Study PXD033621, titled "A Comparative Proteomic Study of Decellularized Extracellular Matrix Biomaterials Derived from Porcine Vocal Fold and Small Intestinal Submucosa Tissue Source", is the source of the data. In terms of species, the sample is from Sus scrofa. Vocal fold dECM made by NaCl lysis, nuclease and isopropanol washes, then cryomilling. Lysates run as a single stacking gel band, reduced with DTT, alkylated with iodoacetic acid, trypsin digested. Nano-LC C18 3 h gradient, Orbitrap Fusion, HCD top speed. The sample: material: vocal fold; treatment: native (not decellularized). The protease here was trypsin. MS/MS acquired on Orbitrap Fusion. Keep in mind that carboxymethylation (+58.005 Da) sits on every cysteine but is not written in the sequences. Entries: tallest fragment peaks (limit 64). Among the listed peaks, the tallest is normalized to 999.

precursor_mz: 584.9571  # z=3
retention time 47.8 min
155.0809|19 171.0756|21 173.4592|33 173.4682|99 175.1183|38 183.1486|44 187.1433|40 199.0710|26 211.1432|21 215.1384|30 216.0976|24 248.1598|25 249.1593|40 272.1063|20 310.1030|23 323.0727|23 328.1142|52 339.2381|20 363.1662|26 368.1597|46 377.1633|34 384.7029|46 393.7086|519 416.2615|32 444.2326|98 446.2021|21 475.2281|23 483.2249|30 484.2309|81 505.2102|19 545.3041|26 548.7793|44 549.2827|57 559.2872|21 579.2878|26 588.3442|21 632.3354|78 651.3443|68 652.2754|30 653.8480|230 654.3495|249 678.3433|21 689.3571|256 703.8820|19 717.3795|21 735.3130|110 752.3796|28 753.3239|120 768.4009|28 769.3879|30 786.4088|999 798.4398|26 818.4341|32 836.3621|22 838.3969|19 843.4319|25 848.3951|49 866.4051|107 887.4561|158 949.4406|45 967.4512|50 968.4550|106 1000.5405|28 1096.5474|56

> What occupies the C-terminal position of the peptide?
Arginine, i.e. R.

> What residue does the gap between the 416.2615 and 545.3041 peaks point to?
The gap is 129.0426, which matches glutamate (E), residue mass 129.0426.

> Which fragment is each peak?
y1 +R: 175.1183
y3 +QI: 416.2615
y4 +E: 545.3041
y5 +S: 632.3354
y6 +G: 689.3571
y7 +P: 786.4088
y7 2+: 393.7086
y8 +T: 887.4561
y8 2+: 444.2326
y9 +I: 1000.5405
b4: 505.2102
b5 +F: 652.2754
b6 +T: 753.3239
b6 2+: 377.1633
b7 +I: 866.4051
b8 +T: 967.4512
b8 2+: 484.2309
y7-H2O: 768.4009
y7-NH3: 769.3879
y7-H2O 2+: 384.7029
b2-H2O: 272.1063
b6-H2O: 735.3130
b6-H2O 2+: 368.1597
b7-H2O: 848.3951
b8-H2O: 949.4406
b8-H2O 2+: 475.2281
p-NH3 3+: 579.2878
int(PG): 155.0809
int(TI-CO): 187.1433
int(TI): 215.1384
int(SQ): 216.0976
int(SQF): 363.1662

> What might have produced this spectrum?
CKSQFTITPGSEQIR
How sure: 99%
Next best: nothing close